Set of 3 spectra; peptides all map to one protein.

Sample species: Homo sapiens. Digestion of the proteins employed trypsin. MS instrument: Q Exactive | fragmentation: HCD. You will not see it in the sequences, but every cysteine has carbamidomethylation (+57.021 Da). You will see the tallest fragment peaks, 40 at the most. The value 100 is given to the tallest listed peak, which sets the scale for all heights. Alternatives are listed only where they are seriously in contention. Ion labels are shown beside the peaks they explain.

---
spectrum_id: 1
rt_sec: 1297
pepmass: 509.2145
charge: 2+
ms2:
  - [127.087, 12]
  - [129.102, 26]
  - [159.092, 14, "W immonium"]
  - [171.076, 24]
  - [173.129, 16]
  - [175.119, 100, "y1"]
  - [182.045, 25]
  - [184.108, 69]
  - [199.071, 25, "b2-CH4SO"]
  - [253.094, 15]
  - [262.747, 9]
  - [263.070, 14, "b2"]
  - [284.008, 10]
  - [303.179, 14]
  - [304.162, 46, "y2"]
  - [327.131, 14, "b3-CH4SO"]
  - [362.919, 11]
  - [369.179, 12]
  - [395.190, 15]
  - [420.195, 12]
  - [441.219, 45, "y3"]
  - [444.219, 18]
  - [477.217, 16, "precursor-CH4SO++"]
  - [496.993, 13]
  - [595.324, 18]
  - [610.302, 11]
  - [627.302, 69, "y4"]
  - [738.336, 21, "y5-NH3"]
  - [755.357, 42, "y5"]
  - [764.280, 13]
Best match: DM(ox)QWHQ(deam)R
Assignment confidence: confident, 98%

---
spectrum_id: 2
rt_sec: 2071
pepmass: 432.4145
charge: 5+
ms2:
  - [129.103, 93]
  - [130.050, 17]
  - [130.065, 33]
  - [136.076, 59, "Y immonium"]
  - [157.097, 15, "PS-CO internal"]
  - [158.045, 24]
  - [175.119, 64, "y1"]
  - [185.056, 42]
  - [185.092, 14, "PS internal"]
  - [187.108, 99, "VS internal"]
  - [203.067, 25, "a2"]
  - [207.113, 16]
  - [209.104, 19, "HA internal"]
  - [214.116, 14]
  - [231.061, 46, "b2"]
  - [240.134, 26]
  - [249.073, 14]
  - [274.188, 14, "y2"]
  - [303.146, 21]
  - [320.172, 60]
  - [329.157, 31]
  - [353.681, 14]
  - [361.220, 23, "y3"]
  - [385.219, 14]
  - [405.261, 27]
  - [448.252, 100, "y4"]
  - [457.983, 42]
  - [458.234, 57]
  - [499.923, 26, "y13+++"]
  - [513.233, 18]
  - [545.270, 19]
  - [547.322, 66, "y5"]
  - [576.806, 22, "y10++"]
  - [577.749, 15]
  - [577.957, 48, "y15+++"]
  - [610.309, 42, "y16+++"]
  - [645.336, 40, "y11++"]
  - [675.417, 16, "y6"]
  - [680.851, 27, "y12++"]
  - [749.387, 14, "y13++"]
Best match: DDVPSFHAHGYQEKVSSVR
Assignment confidence: confident, 99%

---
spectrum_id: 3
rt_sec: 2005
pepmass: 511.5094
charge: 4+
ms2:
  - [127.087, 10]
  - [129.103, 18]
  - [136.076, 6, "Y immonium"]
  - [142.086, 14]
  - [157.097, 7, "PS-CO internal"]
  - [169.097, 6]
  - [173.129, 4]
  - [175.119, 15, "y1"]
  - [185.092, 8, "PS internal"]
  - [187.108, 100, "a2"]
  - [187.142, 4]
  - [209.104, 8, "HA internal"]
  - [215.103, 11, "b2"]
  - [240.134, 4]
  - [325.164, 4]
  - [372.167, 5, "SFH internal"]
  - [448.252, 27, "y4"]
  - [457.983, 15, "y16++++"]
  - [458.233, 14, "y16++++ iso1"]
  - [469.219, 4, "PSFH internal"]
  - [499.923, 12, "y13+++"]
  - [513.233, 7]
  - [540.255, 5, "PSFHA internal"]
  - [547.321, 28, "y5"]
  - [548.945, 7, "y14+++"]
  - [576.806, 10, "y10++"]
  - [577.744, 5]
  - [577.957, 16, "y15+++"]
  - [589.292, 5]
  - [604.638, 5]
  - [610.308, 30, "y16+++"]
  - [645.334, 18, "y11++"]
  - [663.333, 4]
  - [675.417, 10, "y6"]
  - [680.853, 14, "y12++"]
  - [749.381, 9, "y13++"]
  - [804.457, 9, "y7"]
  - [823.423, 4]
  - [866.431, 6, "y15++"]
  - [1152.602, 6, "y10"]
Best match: DVPSFHAHGYQEKVSSVR
Assignment confidence: confident, 99%

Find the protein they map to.
Beta-crystallin B2 (CRYBB2, P43320).

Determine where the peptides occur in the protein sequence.
DDVPSFHAHGYQEKVSSVR (127-145), DVPSFHAHGYQEKVSSVR (128-145), DMQWHQR (192-198).

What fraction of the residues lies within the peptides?
Residue count: 26 covered of 205 total (13%).